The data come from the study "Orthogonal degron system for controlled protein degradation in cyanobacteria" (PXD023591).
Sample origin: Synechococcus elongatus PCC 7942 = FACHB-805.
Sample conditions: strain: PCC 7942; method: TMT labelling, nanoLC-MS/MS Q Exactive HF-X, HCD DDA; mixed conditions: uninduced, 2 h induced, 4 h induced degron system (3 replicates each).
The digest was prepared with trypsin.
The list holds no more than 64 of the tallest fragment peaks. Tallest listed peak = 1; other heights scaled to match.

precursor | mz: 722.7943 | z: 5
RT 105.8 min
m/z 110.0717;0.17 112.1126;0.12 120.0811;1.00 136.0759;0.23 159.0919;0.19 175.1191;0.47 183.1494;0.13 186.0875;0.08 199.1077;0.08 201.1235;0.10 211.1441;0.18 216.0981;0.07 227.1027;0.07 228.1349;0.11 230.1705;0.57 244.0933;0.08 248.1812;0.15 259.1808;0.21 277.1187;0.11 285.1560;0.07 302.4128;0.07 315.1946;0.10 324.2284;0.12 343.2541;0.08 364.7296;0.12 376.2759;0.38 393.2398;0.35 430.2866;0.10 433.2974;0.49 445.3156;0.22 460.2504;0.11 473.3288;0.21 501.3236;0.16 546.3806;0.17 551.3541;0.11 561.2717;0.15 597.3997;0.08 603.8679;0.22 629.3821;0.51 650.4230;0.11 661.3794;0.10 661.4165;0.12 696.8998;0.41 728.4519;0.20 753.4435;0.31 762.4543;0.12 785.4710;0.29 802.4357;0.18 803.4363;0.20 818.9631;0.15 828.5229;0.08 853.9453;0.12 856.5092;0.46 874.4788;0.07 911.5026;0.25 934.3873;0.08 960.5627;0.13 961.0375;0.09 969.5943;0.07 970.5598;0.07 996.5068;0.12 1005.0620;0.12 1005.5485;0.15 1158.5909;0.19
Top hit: [+229.1629]-SIAQVGAISAGNDFEVGQMIADAMDK[+229.1629]VGK[+229.1629]
Confidence in the match: confident
Modifications: a TMT 6/10/11-plex tag on the N-terminus, a TMT 6/10/11-plex tag on K26 and a TMT 6/10/11-plex tag on K29; Explained intensity: 56%; Precursor neutral mass: 3608.935 Da; Order not fixed by the main ion series: S1-I2, S9-E15, G17-Q18, A23-D25, K26-V27
Identified fragments:
120.0811	immonium F
186.0875	int(GQ)
201.1235	int(IS)
216.0981	int(SAG)
228.1349	int(QV)
230.1705	intact tag
277.1187	int(FE)
285.1560	int(QVG)
376.2759	y1
430.2866	b2
433.2974	y2
445.3156	y4++
473.3288	a3
501.3236	b3
603.8679	y7++
629.3821	b4
661.3794	y8++
696.8998	y9++
728.4519	b5
753.4435	y10++
785.4710	b6
818.9631	y11++
856.5092	b7
874.4788	y12-NH3++
911.5026	y13++
961.0375	y14++
969.5943	b8